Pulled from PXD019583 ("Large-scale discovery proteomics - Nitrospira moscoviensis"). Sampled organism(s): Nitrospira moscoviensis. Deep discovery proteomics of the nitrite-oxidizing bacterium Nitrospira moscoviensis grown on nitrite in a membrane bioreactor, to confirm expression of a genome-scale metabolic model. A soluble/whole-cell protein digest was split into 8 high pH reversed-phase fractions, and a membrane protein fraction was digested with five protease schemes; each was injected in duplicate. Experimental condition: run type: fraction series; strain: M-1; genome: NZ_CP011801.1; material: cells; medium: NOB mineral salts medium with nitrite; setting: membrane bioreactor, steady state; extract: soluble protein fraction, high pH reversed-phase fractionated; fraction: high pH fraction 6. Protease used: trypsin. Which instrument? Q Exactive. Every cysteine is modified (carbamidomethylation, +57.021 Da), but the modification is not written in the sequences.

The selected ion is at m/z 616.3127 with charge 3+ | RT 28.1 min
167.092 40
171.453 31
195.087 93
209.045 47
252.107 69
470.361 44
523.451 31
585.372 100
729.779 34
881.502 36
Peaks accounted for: 167.092 a2; 195.087 b2; 252.107 b3; 585.372 y5
Best candidate: GHGVSFGSHTASHPILSR, toss-up, 60%